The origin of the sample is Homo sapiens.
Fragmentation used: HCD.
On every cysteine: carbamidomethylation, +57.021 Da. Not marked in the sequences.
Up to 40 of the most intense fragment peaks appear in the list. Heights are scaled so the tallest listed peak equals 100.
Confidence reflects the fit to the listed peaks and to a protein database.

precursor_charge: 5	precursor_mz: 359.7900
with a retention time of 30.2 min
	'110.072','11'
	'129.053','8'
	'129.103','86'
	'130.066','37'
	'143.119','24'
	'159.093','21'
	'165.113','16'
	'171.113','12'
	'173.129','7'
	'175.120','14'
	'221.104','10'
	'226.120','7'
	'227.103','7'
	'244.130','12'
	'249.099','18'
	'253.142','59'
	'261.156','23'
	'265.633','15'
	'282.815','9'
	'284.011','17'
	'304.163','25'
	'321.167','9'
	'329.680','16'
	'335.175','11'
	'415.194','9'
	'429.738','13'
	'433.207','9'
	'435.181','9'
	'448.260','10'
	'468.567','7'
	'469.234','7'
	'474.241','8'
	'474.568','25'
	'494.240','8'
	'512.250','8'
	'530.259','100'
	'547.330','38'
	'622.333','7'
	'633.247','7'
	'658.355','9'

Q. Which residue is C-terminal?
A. The residue is arginine (R).

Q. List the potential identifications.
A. KDIQHWESLKPEER (confident, 99%)

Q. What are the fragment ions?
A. 110.072 = imm H, 159.093 = imm W, 175.120 = y1+, 226.120 = b2-H2O+, 227.103 = b2-NH3+, 244.130 = b2+, 265.633 = y4++, 304.163 = y2+, 321.167 = y5-NH3++, 329.680 = y5++, 415.194 = y3-H2O+, 429.738 = y7++, 433.207 = y3+, 469.234 = b7++, 494.240 = internal DIQH, 512.250 = y4-H2O+, 530.259 = y4+, 622.333 = b5+, 658.355 = y5+

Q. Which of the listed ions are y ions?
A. y1, y2, y3, y4, y5 and y7.

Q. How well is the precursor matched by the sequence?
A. Since the calculated m/z is 359.7885, the error works out to +4.2 ppm.